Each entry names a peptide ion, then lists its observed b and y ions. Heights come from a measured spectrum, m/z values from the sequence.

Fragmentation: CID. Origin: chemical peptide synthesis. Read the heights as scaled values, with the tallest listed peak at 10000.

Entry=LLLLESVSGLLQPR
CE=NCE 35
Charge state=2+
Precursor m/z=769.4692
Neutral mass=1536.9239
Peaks
227.175;162 "b2"
272.172;2915 "y2"
340.259;501 "b3"
400.230;2637 "y3"
435.264;78 "y8++"
453.344;329 "b4"
478.780;85 "y9++"
513.314;1753 "y4"
543.301;665 "y10++"
582.386;534 "b5"
599.843;259 "y11++"
626.398;568 "y5"
656.385;995 "y12++"
669.418;916 "b6"
683.420;10000 "y6"
770.452;20 "y7"
855.519;2917 "b8"
869.520;1009 "y8"
912.540;257 "b9"
956.552;1666 "y9"
1025.624;941 "b10"
1085.595;1307 "y10"
1138.708;2460 "b11"
1198.679;552 "y11"
1266.767;4492 "b12"
1311.763;130 "y12"
1363.820;152 "b13"
1424.847;10 "y13"
$$$$

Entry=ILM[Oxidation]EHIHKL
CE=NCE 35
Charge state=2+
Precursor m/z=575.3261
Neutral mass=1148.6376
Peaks
227.175;396 "b2"
260.197;1204 "y2"
324.203;4 "y5++"
374.211;357 "b3"
388.724;17 "y6++"
397.256;2379 "y3"
445.731;121 "b7++"
462.242;2472 "y7++"
503.253;259 "b4"
509.779;10000 "b8++"
518.784;3572 "y8++"
640.312;792 "b5"
647.399;829 "y5"
753.396;1819 "b6"
776.441;699 "y6"
890.455;2319 "b7"
923.477;1038 "y7"
1018.550;48 "b8"
1036.561;104 "y8"
$$$$

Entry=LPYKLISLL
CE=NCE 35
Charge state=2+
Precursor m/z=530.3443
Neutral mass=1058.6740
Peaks
211.144;468 "b2"
245.186;718 "y2"
332.218;618 "y3"
364.739;140 "b6++"
374.207;218 "b3"
408.255;631 "b7++"
425.276;360 "y7++"
445.302;228 "y4"
464.797;2864 "b8++"
473.802;10000 "y8++"
502.302;1649 "b4"
558.386;94 "y5"
615.386;405 "b5"
686.481;409 "y6"
728.471;1926 "b6"
815.503;1212 "b7"
849.544;1804 "y7"
928.587;1118 "b8"
946.597;815 "y8"
$$$$

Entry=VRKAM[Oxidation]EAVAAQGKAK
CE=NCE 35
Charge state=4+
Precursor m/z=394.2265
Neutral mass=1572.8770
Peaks
128.762;688 "b3+++"
147.113;205 "y1"
173.626;16 "y3++"
202.137;182 "y4++"
218.150;481 "y2"
256.177;241 "b2"
258.161;285 "y8+++"
266.166;569 "y5++"
281.840;67 "y9+++"
301.676;834 "b5++"
301.685;834 "y6++"
337.203;232 "y7++"
346.245;421 "y3"
348.527;291 "b10+++"
366.197;302 "b6++"
373.866;1604 "y11+++"
384.272;221 "b3"
397.545;27 "y12+++"
401.716;616 "b7++"
403.266;3560 "y4"
410.220;118 "b12+++"
422.256;343 "y9++"
440.243;242 "y13+++"
451.250;4790 "b8++"
452.919;405 "b13+++"
455.309;418 "b4"
476.598;1635 "b14+++"
486.768;10000 "b9++"
486.777;10000 "y10++"
492.277;326 "y14+++"
522.287;4380 "b10++"
531.325;4077 "y5"
560.295;16 "y11++"
586.316;225 "b11++"
602.344;363 "b5"
602.362;363 "y6"
614.827;87 "b12++"
673.399;133 "y7"
731.387;21 "b6"
802.424;173 "b7"
972.530;17 "b9"
972.547;17 "y10"
$$$$

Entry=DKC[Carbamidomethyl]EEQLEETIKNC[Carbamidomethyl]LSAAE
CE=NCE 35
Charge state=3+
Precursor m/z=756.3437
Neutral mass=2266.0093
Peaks
219.098;158 "y2"
244.129;35 "b2"
267.105;21 "b4++"
290.135;149 "y3"
377.167;355 "y4"
404.160;12 "b3"
452.197;84 "b7++"
490.251;175 "y5"
503.255;73 "y9++"
516.719;100 "b8++"
533.202;63 "b4"
581.240;554 "b9++"
618.300;177 "y11++"
631.764;771 "b10++"
650.281;267 "y6"
662.245;165 "b5"
682.822;569 "y12++"
688.306;1235 "b11++"
739.364;1096 "y13++"
764.324;155 "y7"
790.304;108 "b6"
803.393;296 "y14++"
809.375;495 "b13++"
867.914;163 "y15++"
889.390;919 "b14++"
892.419;876 "y8"
903.388;229 "b7"
932.436;167 "y16++"
945.932;3401 "b15++"
989.448;1743 "b16++"
1005.503;213 "y9"
1012.451;10000 "y17++"
1024.967;5581 "b17++"
1032.430;189 "b8"
1060.485;4207 "b18++"
1076.498;27 "y18++"
1106.551;74 "y10"
1161.473;103 "b9"
1235.594;74 "y11"
1262.521;53 "b10"
1364.636;24 "y12"
1375.605;181 "b11"
1477.720;3 "y13"
$$$$

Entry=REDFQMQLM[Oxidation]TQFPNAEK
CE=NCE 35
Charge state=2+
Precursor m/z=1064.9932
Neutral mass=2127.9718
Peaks
347.193;744 "y3"
401.178;2306 "b3"
461.235;401 "y4"
467.735;109 "y8++"
524.748;286 "b8++"
541.253;1461 "y9++"
548.246;984 "b4"
558.288;6699 "y5"
661.824;417 "y11++"
676.305;2103 "b5"
705.357;3071 "y6"
727.344;372 "y12++"
786.353;772 "b12++"
791.374;261 "y13++"
807.345;2432 "b6"
834.879;944 "b13++"
864.908;829 "y14++"
891.901;427 "b14++"
922.421;266 "y15++"
927.419;1332 "b15++"
934.463;2179 "y8"
935.404;4314 "b7"
991.940;2783 "b16++"
1048.488;5332 "b8"
1081.498;917 "y9"
1194.582;671 "y10"
1195.523;3494 "b9"
1296.571;729 "b10"
1322.641;335 "y11"
1424.630;4297 "b11"
1453.681;388 "y12"
1571.698;10000 "b12"
1581.740;233 "y13"
1668.751;175 "b13"
1728.808;3096 "y14"
1782.794;294 "b14"
1843.835;346 "y15"
1853.831;701 "b15"
1982.874;385 "b16"
$$$$

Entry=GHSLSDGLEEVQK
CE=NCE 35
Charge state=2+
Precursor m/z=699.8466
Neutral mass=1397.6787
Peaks
195.088;80 "b2"
275.171;441 "y2"
282.120;1368 "b3"
327.646;42 "b7++"
373.208;107 "y6++"
374.240;891 "y3"
395.204;814 "b4"
448.709;39 "b9++"
459.232;6 "y8++"
482.236;783 "b5"
503.282;2208 "y4"
513.230;73 "b10++"
559.290;91 "y10++"
597.263;3594 "b6"
602.806;73 "y11++"
626.794;141 "b12++"
632.325;1647 "y5"
654.284;411 "b7"
671.336;731 "y12++"
745.409;348 "y6"
767.368;1371 "b8"
802.430;5674 "y7"
896.411;1740 "b9"
917.457;2778 "y8"
1004.490;6221 "y9"
1025.453;1448 "b10"
1117.573;6323 "y10"
1124.522;1769 "b11"
1204.606;10000 "y11"
1252.580;1428 "b12"
$$$$

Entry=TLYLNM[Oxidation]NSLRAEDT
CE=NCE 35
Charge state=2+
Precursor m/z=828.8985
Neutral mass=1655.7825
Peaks
235.092;126 "y2"
364.135;233 "y3"
378.202;902 "b3"
396.198;59 "y7++"
435.172;388 "y4"
453.220;56 "y8++"
491.286;574 "b4"
526.737;81 "y9++"
583.759;320 "y10++"
591.273;2460 "y5"
605.329;946 "b5"
611.816;1218 "b10++"
640.301;582 "y11++"
647.335;2340 "b11++"
704.357;2124 "y6"
711.856;7964 "b12++"
721.833;6025 "y12++"
752.365;608 "b6"
769.369;10000 "b13++"
778.375;1206 "y13++"
791.389;1056 "y7"
866.408;259 "b7"
905.432;778 "y8"
953.440;355 "b8"
1052.468;624 "y9"
1066.524;844 "b9"
1166.511;2289 "y10"
1222.625;2219 "b10"
1279.595;943 "y11"
1293.662;1230 "b11"
1422.705;564 "b12"
1442.658;602 "y12"
$$$$